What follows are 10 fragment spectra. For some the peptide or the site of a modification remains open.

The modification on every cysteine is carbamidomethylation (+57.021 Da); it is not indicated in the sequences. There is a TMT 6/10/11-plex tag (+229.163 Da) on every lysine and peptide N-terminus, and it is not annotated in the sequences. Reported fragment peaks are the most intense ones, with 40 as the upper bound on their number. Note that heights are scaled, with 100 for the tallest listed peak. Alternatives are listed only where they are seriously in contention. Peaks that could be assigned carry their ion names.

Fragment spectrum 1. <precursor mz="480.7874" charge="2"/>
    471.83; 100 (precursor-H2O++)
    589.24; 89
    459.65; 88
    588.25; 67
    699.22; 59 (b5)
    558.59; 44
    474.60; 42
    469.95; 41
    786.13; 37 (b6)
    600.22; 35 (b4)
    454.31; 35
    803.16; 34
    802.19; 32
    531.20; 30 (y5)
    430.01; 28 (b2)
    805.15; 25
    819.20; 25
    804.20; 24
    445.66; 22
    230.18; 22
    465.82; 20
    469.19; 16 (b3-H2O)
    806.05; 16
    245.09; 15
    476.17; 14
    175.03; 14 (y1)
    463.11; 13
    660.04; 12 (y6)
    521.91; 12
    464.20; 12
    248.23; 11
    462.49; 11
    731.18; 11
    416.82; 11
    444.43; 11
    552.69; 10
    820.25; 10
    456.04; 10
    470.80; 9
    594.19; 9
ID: AEGLVSR (high)
PTMs: only the fixed ones | Formula: C38[13C]4H74N11[15N]O13 | Explained intensity: 29% | From protein: Aspartate beta-hydroxylase domain-containing protein 1 (Asphd1, Q2TA57) | Location: 112-118 | Order not shown by the fragments: G3-L4

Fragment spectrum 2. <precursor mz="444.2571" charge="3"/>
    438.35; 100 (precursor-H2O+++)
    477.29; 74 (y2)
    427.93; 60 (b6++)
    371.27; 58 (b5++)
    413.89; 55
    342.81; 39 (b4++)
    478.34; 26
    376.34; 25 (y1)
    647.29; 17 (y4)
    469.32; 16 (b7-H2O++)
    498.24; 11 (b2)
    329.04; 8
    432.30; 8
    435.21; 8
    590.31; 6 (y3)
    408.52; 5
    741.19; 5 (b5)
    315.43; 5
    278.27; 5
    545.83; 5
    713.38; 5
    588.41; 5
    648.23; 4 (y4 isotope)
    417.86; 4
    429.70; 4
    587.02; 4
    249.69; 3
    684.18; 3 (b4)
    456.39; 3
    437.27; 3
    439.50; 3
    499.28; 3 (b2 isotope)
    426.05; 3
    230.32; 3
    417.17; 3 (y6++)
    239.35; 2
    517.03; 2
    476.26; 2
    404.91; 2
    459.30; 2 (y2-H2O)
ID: MHGEGLTK (high)
PTMs: only the fixed ones | Formula: C52[13C]8H101N13[15N]2O16S | Explained intensity: 71% | From protein: Alpha-N-acetylneuraminate alpha-2,8-sialyltransferase ST8SIA3 (St8sia3, Q64689) | Location: 366-373 | Order not shown by the fragments: M1-H2, G3-E4

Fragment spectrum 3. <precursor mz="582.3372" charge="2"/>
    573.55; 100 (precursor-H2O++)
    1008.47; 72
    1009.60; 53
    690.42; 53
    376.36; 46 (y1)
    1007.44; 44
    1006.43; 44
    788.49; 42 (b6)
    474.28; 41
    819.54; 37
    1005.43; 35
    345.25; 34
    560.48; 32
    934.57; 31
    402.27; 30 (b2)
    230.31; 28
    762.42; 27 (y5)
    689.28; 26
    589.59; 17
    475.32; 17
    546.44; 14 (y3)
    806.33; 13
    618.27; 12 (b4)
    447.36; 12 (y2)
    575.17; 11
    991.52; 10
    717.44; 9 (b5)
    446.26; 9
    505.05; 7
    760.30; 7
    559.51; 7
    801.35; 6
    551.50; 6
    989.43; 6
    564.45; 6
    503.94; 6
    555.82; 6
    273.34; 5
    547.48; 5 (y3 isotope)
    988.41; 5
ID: GDSEVAK (fairly high) / DGSEVAK (very low)
The order of two neighbouring residues is in doubt.
PTMs: only the fixed ones | Formula: C44[13C]8H88N10[15N]2O17 | Explained intensity: 31% | From protein: E3 ubiquitin-protein ligase TRIM33 (Trim33, Q99PP7) | Location: 1073-1079 | Order not shown by the fragments: G1-D2, S3-E4

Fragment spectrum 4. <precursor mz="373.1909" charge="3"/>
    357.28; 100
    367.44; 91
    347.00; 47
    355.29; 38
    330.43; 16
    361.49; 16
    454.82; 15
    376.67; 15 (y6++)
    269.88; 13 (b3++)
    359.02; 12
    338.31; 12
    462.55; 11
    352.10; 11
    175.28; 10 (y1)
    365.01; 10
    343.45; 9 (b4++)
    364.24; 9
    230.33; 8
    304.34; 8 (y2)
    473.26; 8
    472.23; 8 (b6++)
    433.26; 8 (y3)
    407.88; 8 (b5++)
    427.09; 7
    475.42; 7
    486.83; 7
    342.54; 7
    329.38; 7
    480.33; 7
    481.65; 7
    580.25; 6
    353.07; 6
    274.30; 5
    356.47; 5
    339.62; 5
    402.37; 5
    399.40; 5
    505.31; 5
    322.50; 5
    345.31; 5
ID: HGNFEER (fairly high)
PTMs: only the fixed ones | Formula: C45[13C]4H73N14[15N]O15 | Explained intensity: 13% | From protein: Liprin-alpha-3 (Ppfia3, P60469) | Location: 392-398 | Order not shown by the fragments: G2-N3

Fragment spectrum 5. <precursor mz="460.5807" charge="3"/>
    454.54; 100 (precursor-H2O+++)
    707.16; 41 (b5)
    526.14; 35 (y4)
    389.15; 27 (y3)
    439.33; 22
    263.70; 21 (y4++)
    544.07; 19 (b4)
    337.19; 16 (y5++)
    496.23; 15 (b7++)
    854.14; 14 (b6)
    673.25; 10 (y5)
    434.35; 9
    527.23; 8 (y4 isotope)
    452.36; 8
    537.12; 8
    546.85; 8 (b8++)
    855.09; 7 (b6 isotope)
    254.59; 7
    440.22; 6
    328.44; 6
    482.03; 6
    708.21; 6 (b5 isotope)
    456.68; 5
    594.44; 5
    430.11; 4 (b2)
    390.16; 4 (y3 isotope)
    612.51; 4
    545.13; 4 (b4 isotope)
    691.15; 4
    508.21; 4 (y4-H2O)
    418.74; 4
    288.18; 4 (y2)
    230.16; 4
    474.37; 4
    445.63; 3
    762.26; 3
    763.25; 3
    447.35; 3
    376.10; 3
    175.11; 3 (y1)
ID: EAGGYFHTLR (high)
PTMs: only the fixed ones | Formula: C60[13C]4H95N16[15N]O17 | Explained intensity: 75% | From protein: Phosphatidylinositide phosphatase SAC2 (Inpp5f, Q8CDA1) | Location: 700-709 | Order not shown by the fragments: E1-A2

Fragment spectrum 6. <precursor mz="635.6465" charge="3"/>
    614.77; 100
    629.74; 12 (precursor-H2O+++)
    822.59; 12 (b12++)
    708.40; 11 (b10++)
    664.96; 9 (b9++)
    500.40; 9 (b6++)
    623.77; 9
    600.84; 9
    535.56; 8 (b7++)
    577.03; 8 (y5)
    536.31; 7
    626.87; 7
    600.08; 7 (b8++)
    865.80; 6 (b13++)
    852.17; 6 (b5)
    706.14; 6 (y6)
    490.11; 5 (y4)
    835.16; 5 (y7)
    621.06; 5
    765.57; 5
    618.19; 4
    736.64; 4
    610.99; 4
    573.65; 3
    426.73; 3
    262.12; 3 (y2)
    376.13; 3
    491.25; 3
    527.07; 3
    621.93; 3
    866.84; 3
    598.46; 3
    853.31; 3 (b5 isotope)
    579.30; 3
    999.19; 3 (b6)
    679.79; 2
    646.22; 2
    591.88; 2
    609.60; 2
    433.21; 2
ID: YISCVFAEESDLSR (fairly high)
PTMs: only the fixed ones | Formula: C80[13C]4H130N19[15N]O28S | Explained intensity: 37% | From protein: General transcription factor 3C polypeptide 1 (Gtf3c1, Q8K284) | Location: 431-444 | Order not shown by the fragments: Y1-V5, D11-L12

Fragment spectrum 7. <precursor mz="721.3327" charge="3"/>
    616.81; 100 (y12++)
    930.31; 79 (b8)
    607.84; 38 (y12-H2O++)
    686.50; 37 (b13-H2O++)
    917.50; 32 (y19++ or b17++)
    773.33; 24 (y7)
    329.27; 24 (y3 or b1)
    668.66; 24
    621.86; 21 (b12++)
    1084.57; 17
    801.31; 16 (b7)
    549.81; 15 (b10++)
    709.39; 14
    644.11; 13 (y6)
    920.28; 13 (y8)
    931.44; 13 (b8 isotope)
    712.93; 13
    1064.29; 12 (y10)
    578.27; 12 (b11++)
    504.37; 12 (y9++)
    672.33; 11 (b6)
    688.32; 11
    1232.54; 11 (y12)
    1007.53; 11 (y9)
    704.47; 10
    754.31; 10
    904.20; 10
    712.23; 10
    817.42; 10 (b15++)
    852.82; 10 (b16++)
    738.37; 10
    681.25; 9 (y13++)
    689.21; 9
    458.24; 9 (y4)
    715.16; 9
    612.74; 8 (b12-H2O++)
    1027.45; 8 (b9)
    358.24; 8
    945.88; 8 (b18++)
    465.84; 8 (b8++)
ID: VDGGGGEEPAGSFEDAEGPR (high)
PTMs: only the fixed ones | Formula: C87[13C]4H137N24[15N]O36 | Explained intensity: 78% | From protein: Potassium/sodium hyperpolarization-activated cyclic nucleotide-gated channel 1 (Hcn1, O88704) | Location: 58-77 | Order not shown by the fragments: V1-G6, E17-G18, P19-R20

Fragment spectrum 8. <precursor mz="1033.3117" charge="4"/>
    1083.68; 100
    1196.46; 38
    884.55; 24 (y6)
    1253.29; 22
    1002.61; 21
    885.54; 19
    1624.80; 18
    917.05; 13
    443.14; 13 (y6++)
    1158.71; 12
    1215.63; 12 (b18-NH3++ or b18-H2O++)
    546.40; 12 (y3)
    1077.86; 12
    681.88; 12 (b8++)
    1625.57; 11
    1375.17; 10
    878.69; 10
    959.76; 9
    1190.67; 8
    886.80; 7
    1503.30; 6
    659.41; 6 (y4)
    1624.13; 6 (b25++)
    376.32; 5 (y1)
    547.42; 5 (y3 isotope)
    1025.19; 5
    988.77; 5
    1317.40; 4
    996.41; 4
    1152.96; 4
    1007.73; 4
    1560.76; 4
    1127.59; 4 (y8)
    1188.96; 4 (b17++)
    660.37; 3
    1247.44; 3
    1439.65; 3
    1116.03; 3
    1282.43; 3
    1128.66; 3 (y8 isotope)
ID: RKPPVPLDWAEVQSQGEANADQQNEPQLGLK (low)

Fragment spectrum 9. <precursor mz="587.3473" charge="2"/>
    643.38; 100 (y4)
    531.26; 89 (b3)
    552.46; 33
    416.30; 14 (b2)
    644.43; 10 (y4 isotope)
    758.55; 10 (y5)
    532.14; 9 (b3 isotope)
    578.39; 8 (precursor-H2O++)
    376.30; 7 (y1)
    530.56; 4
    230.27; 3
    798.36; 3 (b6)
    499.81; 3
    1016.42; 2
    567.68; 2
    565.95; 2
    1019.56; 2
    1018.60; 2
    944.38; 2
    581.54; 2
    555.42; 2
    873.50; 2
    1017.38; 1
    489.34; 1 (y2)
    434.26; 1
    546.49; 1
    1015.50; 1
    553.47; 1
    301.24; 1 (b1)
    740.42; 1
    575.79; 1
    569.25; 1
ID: ADDPGIK (high)
PTMs: only the fixed ones | Formula: C46[13C]8H90N10[15N]2O16 | Explained intensity: 78% | From protein: Clavesin-1 (Clvs1, Q9D4C9) | Location: 113-119 | Order not shown by the fragments: P4-G5

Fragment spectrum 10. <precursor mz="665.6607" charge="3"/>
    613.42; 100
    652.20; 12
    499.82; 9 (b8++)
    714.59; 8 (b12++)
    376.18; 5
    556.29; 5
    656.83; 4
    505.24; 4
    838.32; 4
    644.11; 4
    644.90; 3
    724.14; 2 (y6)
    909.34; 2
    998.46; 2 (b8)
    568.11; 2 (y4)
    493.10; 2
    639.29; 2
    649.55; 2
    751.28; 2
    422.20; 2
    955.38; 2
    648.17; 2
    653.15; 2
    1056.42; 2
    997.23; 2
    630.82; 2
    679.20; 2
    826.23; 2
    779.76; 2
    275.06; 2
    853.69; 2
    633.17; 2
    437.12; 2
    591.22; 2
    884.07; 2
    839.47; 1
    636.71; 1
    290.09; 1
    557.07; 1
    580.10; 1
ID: TAGPQSQVLCGVMM[Oxidation]DR (fairly high) / TAGPQSQVLCGVM[Oxidation]MDR (very low)
The fragments leave the site open.
PTMs: oxidation on M14 | Formula: C78[13C]4H140N23[15N]O27S3 | Explained intensity: 11% | From protein: Alpha-adducin (Add1, Q9QYC0) | Location: 516-531 | Order not shown by the fragments: T1-V8, L9-C10, G11-V12, M13-R16

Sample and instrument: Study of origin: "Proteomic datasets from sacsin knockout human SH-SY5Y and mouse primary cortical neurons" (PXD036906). The specimen is from Mus musculus. The peptides result from digestion with trypsin. The peptide ions were fragmented by CID. Fragment masses are of low resolution, good to about 0.5 m/z.